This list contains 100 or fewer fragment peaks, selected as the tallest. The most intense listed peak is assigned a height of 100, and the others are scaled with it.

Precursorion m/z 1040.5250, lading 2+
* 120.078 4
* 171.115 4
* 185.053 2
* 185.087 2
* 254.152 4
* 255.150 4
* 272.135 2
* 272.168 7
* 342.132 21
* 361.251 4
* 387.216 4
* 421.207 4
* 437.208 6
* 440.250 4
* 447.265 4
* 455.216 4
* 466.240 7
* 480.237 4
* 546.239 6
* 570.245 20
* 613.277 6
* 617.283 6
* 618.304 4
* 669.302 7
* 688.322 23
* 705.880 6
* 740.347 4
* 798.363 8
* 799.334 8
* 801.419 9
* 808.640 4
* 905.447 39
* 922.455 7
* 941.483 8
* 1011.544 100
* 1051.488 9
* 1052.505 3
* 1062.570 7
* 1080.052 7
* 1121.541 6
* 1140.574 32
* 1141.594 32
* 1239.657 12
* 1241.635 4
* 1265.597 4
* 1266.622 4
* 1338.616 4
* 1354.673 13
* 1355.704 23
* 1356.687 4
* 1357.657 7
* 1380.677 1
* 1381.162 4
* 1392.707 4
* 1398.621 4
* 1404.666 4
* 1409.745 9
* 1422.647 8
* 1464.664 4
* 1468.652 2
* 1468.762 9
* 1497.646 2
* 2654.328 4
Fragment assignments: 272.168 is y2+ +PR | 546.239 is y4+ +C[Carbamidomethyl]N | 617.283 is y5+ +A | 688.322 is y6+ +A | 801.419 is y7+ +I | 1011.544 is y9+ +PL | 1140.574 is y10+ +E | 1239.657 is y11+ +V | 1354.673 is y12+ +D | 613.277 is b6+ | 1392.707 is b13+ | 255.150 is y2-NH3+ | 254.152 is b3-H2O+ | 922.455 is b9-H2O+ | 1051.488 is b10-H2O+ | 669.302 is int. PDELDV
Likeliest peptide: ATVPDELDVEPLIAAC[Carbamidomethyl]NPR
Probability: 99%
Could also be: none
Modified residues: carbamidomethylation on C16 | Intensity explained: 43% | Bonds covered: 10 of 18 | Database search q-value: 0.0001 | Neutral mass: 2079.035 Da

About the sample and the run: Sample species: Actinidia chinensis. EVs pelleted by ultracentrifugation (100000 g) from germination medium, lysed in RIPA, S-trap trypsin digestion, RP-HPLC (C18 microflow) on TripleTOF 6600+, data-dependent acquisition (Top 30). Sample conditions: material: extracellular vesicles from pollen; treatment: germinated pollen; medium: germination medium (10% sucrose, boric acid, calcium nitrate). The peptides result from digestion with trypsin. The instrument used was TripleTOF 6600.